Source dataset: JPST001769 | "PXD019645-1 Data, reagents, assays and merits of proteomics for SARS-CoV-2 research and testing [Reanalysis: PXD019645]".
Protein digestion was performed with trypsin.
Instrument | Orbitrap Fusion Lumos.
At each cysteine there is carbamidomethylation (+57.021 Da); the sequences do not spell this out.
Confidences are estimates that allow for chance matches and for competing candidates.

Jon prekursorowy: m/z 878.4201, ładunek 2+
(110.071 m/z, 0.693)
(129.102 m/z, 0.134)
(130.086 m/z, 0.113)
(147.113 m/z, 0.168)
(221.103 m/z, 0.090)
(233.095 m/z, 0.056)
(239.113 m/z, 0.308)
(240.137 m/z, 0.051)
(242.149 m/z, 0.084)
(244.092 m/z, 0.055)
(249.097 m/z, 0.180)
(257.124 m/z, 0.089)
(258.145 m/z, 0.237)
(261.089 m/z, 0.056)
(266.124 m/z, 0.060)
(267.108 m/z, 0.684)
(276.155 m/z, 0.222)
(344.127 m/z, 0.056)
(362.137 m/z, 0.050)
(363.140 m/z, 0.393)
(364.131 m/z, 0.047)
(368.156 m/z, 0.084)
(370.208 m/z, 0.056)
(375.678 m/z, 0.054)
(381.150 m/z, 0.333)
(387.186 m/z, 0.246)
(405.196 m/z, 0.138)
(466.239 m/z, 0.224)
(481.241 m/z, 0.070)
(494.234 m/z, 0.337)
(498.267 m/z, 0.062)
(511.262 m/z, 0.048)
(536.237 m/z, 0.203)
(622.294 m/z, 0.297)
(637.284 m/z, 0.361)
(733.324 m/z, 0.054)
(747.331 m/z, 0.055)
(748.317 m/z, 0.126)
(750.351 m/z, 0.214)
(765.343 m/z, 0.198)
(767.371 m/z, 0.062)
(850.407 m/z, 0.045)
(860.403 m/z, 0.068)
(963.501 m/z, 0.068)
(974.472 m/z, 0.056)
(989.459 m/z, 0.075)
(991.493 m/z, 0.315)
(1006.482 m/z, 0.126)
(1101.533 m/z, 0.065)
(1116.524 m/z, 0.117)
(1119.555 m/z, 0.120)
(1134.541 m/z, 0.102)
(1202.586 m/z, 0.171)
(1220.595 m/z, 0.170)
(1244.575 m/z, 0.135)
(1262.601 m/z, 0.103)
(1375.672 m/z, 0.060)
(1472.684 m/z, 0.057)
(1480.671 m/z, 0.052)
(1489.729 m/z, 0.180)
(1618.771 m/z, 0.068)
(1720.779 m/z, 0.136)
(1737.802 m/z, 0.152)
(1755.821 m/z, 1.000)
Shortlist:
1. HENIQQQLQTMEEK | 0.99
Modifications: none
Elemental formula: C72H118N22O27S
Theoretical neutral mass: 1754.8257 Da
Mass error: -0.1 ppm
Intensity explained: 89%
Bonds covered: 12 of 13
Ion assignments: y1 (147.113); y2 (276.155); y3 (405.196); y4 (536.237); y5 (637.284); y6 (765.343); y8 (1006.482); y9 (1134.541); y10 (1262.601); y12 (1489.729); y13 (1618.771); b2 (267.108); b3 (381.150); b4 (494.234); b5 (622.294); b6 (750.351); b8 (991.493); b9 (1119.555); b10 (1220.595); b12 (1480.671); y1-H2O (129.102); y1-NH3 (130.086); y2-H2O (258.145); y3-H2O (387.186); y6-H2O (747.331); y6-NH3 (748.317); y8-NH3 (989.459); y9-H2O (1116.524); b2-H2O (249.097); b3-H2O (363.140); b6-NH3 (733.324); b7-H2O (860.403); b8-NH3 (974.472); b9-H2O (1101.533); b10-H2O (1202.586); a2 (239.113); a4 (466.239); a8 (963.501); parent (1755.821); int(TM) (233.095); int(IQ) (242.149); int(EN) (244.092); int(QQ) (257.124); int(ME) (261.089); int(TME-H2O) (344.127); int(TME) (362.137); int(IQQ) (370.208); int(IQQQ) (498.267); immonium H (110.071)